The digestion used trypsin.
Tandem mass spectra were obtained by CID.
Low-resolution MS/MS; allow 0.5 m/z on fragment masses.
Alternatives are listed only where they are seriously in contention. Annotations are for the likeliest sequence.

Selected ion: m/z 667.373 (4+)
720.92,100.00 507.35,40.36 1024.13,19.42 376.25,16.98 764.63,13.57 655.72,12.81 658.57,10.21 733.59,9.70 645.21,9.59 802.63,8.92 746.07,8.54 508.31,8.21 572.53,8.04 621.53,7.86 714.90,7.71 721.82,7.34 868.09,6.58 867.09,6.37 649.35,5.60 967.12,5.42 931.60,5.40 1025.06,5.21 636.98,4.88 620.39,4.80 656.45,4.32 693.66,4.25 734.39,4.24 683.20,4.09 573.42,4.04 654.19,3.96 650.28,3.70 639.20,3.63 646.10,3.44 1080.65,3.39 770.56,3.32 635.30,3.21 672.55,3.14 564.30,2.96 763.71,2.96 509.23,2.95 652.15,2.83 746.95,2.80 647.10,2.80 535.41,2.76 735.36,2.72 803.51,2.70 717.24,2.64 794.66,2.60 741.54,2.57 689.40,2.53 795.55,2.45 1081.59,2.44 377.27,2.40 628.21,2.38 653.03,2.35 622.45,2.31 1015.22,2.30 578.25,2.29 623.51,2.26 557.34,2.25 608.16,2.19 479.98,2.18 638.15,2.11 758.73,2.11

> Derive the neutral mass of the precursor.
Using (m/z − 1.00728) × 4, the mass is 2665.463 Da.

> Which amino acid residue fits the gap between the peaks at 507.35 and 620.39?
The interval measures 113.04 and matches leucine or isoleucine (L/I), residue mass 113.08.

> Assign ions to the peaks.
376.25 y1 +K[TMT6plex]
507.35 y2 +M
620.39 y3 +L
572.53 b3 +TLK[TMT6plex]
746.07 b12++
1024.13 b17++
802.63 b13++ or y12-H2O++
377.27 y1 13C
508.31 y2 13C
573.42 b3 13C

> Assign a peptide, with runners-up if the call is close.
TLK[TMT6plex]PGTMSVQAFLEEANLMK[TMT6plex]
Assignment confidence: firm

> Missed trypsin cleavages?
No missed cleavages.

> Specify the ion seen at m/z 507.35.
You are looking at y2 at m/z 507.35, which corresponds to the last 2 residues (MK), charge 1+.

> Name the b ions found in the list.
b3, b12 and b17.

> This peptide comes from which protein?
Tyrosine-protein kinase Lyn (LYN, P07948), residues 276 to 295.